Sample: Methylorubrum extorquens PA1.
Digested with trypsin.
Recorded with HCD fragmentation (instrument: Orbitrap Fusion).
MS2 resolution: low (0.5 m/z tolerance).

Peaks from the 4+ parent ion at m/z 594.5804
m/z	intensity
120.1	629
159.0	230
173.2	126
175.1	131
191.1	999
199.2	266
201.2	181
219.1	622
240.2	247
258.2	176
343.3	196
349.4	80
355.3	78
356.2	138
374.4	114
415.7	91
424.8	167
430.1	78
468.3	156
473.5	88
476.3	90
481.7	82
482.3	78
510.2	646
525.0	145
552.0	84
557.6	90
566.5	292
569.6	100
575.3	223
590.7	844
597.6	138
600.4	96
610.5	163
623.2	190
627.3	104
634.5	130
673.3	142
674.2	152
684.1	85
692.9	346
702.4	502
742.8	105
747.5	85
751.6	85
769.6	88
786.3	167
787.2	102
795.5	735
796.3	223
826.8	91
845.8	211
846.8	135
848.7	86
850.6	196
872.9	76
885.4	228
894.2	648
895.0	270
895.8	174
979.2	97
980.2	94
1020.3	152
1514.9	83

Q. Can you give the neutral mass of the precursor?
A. A neutral mass of 2374.292 Da follows from (m/z − 1.00728) × 4.

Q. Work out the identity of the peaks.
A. y1 = 175.1 | y3++ = 173.2 | y5 = 473.5 | y6 = 610.5 | y7 = 747.5 | y7++ = 374.4 | y8++ = 424.8 | y13++ = 673.3 | y16++ = 845.8 | y17++ = 894.2 | y19++ = 979.2 | b2 = 219.1 | b5 = 476.3 | y14-H2O++ = 692.9 | a2 = 191.1 | y10++ or b15+++ = 510.2 | y11++ or b11++ = 566.5 | y12++ or b12++ = 623.2 | immonium F = 120.1 | immonium W = 159.0

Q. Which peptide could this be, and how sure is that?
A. AFISGLPTWGTLIGLTHHGAAVR
Estimated probability: 0.99

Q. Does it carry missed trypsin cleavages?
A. It has none.

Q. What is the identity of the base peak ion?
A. Peak m/z 191.1 -> a2: the first 2 residues (AF), charge 1+, minus CO.

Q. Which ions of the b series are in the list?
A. b2 and b5.